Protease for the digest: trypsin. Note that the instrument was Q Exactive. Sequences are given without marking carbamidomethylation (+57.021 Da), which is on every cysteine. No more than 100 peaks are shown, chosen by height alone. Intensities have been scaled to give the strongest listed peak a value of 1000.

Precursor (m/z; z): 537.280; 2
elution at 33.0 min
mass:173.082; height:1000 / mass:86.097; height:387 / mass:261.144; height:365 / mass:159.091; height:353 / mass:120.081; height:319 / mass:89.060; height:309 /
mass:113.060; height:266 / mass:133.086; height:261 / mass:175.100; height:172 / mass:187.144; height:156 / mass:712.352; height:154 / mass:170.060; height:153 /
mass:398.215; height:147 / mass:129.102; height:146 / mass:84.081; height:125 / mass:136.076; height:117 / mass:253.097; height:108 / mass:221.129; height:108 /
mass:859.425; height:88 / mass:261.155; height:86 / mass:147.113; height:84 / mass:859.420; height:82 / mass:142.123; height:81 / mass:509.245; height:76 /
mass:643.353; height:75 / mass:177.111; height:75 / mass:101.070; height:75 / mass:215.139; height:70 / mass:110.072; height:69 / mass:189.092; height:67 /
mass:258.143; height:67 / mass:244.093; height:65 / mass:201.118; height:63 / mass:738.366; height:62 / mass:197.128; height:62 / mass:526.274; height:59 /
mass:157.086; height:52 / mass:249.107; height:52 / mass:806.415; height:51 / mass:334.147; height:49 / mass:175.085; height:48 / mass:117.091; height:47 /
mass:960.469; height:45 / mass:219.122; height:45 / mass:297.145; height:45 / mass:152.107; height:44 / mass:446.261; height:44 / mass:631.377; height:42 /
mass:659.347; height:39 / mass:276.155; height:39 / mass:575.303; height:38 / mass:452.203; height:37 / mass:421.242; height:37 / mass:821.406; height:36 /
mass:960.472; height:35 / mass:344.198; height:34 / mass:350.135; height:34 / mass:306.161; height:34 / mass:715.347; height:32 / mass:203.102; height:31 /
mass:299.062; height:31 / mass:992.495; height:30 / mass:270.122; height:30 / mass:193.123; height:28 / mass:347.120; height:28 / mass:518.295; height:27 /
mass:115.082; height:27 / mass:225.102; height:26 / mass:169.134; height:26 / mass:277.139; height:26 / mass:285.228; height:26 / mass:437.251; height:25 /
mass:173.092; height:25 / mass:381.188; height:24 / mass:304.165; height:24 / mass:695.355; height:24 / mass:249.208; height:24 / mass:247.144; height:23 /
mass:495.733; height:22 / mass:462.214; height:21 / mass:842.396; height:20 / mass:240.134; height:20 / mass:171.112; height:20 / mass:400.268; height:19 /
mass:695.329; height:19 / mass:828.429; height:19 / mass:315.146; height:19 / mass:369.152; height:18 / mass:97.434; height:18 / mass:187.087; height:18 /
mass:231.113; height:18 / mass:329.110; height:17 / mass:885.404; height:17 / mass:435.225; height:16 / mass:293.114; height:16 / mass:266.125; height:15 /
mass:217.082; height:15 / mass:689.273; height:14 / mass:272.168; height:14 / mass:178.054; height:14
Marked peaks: 147.113: y1 +K | 261.155: y2 +N | 398.215: y3 +H | 526.274: y4 +Q | 712.352: y5 +W | 859.420: y6 +F | 960.469: y7 +T | 215.139: b2 +LT | 129.102: y1-H2O | 381.188: y3-NH3 | 509.245: y4-NH3 | 695.329: y5-NH3 | 842.396: y6-NH3 | 197.128: b2-H2O | 344.198: b3-H2O | 187.144: a2 | 452.203: int. WQH | 462.214: int. FWQ | 84.081: imm. K-NH3 | 86.097: imm. L/I | 101.070: imm. Q | 110.072: imm. H | 120.081: imm. F | 159.091: imm. W
Best match: LTFWQHNK (prob. 99%)
Calculated mass: 1072.5454 Da | Share of listed intensity explained: 34% | Backbone bonds with an ion: 7 of 7 | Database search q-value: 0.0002 | From protein: Large ribosomal subunit protein uL2c (rpl2, P60407) | Residues: 33-40 | Precursor neutral mass: 1072.545 Da
Probably mixed in: WM[Oxidation]YEGIEK [z=2] - 276.155: y2 | 446.261: y4 | 575.303: y5 | 738.366: y6 | 885.404: y7